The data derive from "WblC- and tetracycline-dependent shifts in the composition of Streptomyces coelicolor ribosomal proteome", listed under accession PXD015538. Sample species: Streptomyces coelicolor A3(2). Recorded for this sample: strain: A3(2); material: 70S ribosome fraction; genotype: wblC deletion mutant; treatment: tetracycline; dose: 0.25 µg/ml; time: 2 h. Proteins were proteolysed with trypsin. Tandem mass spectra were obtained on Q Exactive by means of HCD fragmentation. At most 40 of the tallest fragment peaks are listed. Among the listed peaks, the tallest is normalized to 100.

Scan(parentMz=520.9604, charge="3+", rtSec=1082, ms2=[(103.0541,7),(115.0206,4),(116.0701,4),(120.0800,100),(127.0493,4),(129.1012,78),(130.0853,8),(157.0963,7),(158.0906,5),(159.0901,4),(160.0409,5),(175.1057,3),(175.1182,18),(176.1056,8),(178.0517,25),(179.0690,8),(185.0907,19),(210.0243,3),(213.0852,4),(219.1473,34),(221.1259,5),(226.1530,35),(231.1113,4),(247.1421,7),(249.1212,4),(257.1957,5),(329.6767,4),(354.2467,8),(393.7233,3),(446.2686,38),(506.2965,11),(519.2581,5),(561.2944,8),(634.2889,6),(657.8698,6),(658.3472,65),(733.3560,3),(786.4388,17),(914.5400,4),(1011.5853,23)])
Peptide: VFTTTPKKPN[Deamidated]SALR
Certainty: firm
Share of listed intensity explained: 70% | Backbone bonds with an ion: 8 of 13 | Source protein: Small ribosomal subunit protein uS12 (rpsL, P0A4A3) | Residues: 37-50 | Species: Streptomyces coelicolor | Measured neutral mass: 1559.859 Da
Fragment assignments:
120.0800 → F immonium
658.3472 → y6
446.2686 → y4
226.1530 → int. PK
219.1473 → a2
1011.5853 → y9
185.0907 → int. PN[Deamidated]-CO
175.1182 → y1
786.4388 → y7
506.2965 → y9(2+)
561.2944 → y5
354.2467 → int. PKK
247.1421 → b2
657.8698 → y12(2+)
158.0906 → y1-NH3
221.1259 → int. FT-CO
257.1957 → int. KK
231.1113 → int. FT-H2O
213.0852 → int. PN[Deamidated]
914.5400 → y8
249.1212 → int. FT
329.6767 → y6(2+)
393.7233 → y7(2+)